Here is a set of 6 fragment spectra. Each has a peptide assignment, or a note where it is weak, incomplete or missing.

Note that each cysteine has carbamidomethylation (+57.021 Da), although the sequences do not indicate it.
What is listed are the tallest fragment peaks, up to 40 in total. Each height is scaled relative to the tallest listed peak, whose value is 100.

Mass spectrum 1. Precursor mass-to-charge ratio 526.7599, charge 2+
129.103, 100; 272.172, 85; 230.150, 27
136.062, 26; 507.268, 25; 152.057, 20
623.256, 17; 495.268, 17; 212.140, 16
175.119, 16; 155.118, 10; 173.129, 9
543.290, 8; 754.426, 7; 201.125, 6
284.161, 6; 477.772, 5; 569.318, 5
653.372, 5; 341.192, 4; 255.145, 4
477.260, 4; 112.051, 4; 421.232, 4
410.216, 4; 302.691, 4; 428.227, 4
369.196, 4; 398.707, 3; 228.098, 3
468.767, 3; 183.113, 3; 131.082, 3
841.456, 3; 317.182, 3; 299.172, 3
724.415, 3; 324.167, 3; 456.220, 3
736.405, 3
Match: LSTKPSS(ph)PR (confidence 0.98)
Mods: phosphorylation on S7
Mass error: -1.0 ppm
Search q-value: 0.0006
Observed mass: 1051.505 Da
Identified fragments: 175.119 = y1, 272.172 = y2, 623.256 = y5, 201.125 = b2, 255.145 = y2-NH3, 341.192 = y3-H3PO4, 428.227 = y4-H3PO4, 653.372 = y6-H3PO4, 754.426 = y7-H3PO4, 841.456 = y8-H3PO4, 421.232 = y8-H3PO4^2, 183.113 = b2-H2O, 284.161 = b3-H2O, 173.129 = a2, 477.772 = precursor-H3PO4^2, 299.172 = internal STK-H2O, 317.182 = internal STK

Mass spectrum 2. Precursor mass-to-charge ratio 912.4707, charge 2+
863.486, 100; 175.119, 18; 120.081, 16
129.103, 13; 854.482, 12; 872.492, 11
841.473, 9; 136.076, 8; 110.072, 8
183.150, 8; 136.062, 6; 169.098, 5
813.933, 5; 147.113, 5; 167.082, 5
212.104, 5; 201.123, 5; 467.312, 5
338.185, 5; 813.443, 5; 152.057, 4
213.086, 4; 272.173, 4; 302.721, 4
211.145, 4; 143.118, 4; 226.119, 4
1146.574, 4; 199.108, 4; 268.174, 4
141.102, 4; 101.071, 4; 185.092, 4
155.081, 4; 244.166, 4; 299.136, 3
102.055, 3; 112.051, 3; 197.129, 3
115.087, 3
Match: KRLS(ph)LASSTGPTPTTAR (confidence 0.50) / something else (confidence 0.50)
Observed mass: 1822.927 Da
Identified fragments: 175.119 = y1, 1146.574 = y12, 268.174 = b2-NH3, 467.312 = b4-H3PO4, 863.486 = precursor-H3PO4^2

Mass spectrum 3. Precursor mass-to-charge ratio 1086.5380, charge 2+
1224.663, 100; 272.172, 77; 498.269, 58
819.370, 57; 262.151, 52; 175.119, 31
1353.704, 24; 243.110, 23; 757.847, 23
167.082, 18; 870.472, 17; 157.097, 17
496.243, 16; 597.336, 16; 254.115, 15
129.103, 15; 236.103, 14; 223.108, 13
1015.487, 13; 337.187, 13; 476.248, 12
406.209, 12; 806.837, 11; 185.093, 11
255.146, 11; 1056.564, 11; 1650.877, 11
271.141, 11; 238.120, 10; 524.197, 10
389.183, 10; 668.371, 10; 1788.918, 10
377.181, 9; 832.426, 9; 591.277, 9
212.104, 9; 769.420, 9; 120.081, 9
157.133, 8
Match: LGPSS(ph)PSLEPASVTTAVPEPR (confidence 0.60) / LGPS(ph)SPSLEPASVTTAVPEPR (confidence 0.35)
Observed mass: 2171.061 Da
Identified fragments, assuming the first: 175.119 = y1, 272.172 = y2, 498.269 = y4, 597.336 = y5, 668.371 = y6, 769.420 = y7, 870.472 = y8, 1056.564 = y10, 1224.663 = y12, 1353.704 = y13, 1650.877 = y16, 819.370 = b8, 255.146 = y2-NH3, 337.187 = b4-H2O, 157.097 = internal PS-CO, 167.082 = internal PS-H2O, 185.093 = internal PS

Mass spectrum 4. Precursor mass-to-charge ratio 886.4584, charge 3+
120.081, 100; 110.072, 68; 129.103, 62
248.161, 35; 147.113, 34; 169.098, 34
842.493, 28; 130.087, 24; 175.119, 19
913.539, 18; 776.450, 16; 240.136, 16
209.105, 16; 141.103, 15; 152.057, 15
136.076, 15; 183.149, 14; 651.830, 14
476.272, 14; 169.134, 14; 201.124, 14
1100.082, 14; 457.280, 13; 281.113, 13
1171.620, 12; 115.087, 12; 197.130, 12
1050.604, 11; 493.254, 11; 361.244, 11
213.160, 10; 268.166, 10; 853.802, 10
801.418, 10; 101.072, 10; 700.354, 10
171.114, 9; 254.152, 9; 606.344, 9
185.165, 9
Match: RIQSTSSGATLS(ph)PAVAHAGPVIDITK (confidence 0.35) / RIQS(ph)TSSGATLSPAVAHAGPVIDITK (confidence 0.15) / RIQSTS(ph)SGATLSPAVAHAGPVIDITK (confidence 0.15) / RIQSTSS(ph)GATLSPAVAHAGPVIDITK (confidence 0.10) / something else (confidence 0.25)
Observed mass: 2656.353 Da
Identified fragments, assuming the first: 147.113 = y1, 248.161 = y2, 361.244 = y3, 476.272 = y4, 842.493 = y8, 913.539 = y9, 457.280 = y9^2, 1050.604 = y10, 129.103 = y1-H2O, 130.087 = y1-NH3, 1171.620 = b12-H3PO4, 1100.082 = b23-H3PO4^2, 853.802 = precursor-H3PO4^3, 254.152 = internal GPV, 268.166 = internal PAV, 101.072 = immonium Q, 110.072 = immonium H

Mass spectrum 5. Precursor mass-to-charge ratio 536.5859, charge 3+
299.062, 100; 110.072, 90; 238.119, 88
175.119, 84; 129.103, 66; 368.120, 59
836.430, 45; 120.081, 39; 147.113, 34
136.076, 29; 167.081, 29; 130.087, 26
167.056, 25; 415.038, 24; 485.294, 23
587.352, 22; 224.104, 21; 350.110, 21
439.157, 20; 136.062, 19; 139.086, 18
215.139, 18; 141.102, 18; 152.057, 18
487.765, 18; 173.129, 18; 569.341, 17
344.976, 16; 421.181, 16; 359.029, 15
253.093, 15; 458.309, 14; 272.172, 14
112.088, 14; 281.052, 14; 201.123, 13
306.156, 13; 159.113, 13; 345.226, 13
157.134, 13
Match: SSHS(ph)PSTASVELVAR (confidence 0.40) / SSHSPSTAS(ph)VELVAR (confidence 0.20) / SSHSPS(ph)TASVELVAR (confidence 0.10) / SSHSPST(ph)ASVELVAR (confidence 0.10) / something else (confidence 0.20)
Observed mass: 1606.736 Da
Identified fragments, assuming the first: 175.119 = y1, 345.226 = y3, 458.309 = y4, 587.352 = y5, 569.341 = y5-H2O, 110.072 = immonium H, 112.088 = immonium R-NH3

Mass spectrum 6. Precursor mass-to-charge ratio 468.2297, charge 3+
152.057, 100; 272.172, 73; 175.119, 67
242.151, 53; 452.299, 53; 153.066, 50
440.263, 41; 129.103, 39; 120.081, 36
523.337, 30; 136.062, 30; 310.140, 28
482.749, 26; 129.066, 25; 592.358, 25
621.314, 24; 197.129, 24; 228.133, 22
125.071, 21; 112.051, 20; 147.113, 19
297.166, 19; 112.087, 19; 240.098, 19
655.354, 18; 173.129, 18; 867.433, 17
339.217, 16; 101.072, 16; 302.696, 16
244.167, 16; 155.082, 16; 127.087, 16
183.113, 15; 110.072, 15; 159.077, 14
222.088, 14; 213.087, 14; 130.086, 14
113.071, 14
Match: AGIVPPDSQVS(ph)PR (confidence 0.95)
Mods: phosphorylation on S11
Mass error: +1.4 ppm
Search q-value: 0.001
Observed mass: 1401.667 Da
Identified fragments: 175.119 = y1, 272.172 = y2, 129.066 = b2, 242.151 = b3, 440.263 = y4-H3PO4, 655.354 = y6-H3PO4, 867.433 = y8-H3PO4, 482.749 = y9-H3PO4^2, 101.072 = a2, 310.140 = internal PPD, 112.087 = immonium R-NH3

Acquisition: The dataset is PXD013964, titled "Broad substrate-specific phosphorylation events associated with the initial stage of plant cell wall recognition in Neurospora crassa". Origin (species): Neurospora crassa. Mycelia lysed, reduced, alkylated, trypsin digested, C18 desalted; 200 µg peptides enriched for phosphopeptides by Fe3+-NTA IMAC; label-free LC-MS/MS on Q Exactive (HF) for global and phospho-proteome. The digestion used trypsin.